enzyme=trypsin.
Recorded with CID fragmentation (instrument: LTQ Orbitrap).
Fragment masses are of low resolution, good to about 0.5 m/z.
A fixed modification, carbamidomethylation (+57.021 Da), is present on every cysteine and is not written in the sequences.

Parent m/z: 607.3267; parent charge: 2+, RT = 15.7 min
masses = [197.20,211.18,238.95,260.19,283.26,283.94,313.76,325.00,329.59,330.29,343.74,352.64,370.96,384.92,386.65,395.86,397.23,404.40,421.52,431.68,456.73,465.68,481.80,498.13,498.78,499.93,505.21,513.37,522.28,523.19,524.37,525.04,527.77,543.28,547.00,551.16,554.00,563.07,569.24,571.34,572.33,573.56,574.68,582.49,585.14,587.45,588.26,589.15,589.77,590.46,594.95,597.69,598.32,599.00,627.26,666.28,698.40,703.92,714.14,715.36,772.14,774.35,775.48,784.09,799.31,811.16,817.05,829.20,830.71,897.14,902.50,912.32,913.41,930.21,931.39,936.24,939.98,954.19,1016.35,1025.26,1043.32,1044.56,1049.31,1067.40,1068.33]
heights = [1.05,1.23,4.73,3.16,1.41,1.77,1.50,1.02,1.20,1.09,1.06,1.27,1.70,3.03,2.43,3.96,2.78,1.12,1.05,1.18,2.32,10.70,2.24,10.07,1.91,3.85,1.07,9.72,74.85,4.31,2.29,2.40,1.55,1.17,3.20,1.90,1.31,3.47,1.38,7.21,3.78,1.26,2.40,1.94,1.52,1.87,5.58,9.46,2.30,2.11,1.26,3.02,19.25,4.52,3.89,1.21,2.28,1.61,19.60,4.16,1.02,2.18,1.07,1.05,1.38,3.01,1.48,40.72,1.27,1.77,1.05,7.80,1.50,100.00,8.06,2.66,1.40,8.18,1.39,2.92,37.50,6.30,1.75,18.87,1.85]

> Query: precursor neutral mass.
It is 1212.639 Da, since (m/z − 1.00728) × 2 gives that value.

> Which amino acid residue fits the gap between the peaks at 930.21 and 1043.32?
The observed gap, 113.11, agrees with the residue mass of leucine or isoleucine (L/I), 113.08.

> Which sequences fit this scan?
AVITDSETHIK (0.99)

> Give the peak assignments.
y(2) 260.19
y(3) 397.23
y(4) 498.13
y(5) 627.26
y(6) 714.14
y(7) 829.20
y(8) 930.21
y(8)^2 465.68
y(9) 1043.32
y(9)^2 522.28
b(4) 384.92
b(5) 499.93
b(9) 954.19
b(10) 1067.40
y(7)-H2O 811.16
y(8)-H2O 912.32
y(9)-H2O 1025.26
y(9)-H2O^2 513.37
b(9)-H2O 936.24
p-H2O^2 598.32
y(8)-H2O 13C 913.41
y(8) 13C 931.39
b(10) 13C 1068.33

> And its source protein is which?
Aldehyde-alcohol dehydrogenase (C8U37_1337, A0A2T5I843), residues 617 to 627.

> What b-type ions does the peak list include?
b4, b5, b9 and b10.

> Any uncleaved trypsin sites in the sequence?
None present.